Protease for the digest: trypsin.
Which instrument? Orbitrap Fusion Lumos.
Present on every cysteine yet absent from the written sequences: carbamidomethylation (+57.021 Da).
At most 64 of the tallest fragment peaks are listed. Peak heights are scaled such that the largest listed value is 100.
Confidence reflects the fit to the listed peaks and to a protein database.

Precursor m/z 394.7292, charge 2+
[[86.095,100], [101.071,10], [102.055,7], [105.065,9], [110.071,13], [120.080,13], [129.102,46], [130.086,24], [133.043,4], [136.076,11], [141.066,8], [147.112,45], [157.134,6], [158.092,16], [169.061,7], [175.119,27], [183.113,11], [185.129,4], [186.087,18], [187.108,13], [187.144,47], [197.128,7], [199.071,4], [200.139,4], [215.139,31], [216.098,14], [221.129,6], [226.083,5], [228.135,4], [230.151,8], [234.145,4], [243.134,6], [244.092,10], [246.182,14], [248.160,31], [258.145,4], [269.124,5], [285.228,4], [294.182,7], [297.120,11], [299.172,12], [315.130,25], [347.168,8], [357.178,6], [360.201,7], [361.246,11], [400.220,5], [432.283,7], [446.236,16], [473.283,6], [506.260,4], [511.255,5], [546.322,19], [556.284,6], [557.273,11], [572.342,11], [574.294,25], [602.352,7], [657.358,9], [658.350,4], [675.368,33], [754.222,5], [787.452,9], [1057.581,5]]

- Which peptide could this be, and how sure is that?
  IENALTK - 0.99

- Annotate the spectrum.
  m/z 147.11: y1
m/z 248.16: y2
m/z 361.25: y3
m/z 432.28: y4
m/z 546.32: y5
m/z 675.37: y6
m/z 243.13: b2
m/z 357.18: b3
m/z 129.10: y1-H2O
m/z 130.09: y1-NH3
m/z 230.15: y2-H2O
m/z 657.36: y6-H2O
m/z 658.35: y6-NH3
m/z 215.14: a2
m/z 297.12: int ENA-H2O
m/z 299.17: int NAL
m/z 315.13: int ENA
m/z 400.22: int NALT
m/z 86.10: imm. L/I
m/z 102.06: imm. E

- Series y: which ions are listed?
  y1, y2, y3, y4, y5 and y6.

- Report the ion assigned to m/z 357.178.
  mz=357.178; ion=b3; description=the first 3 residues (IEN), charge 1+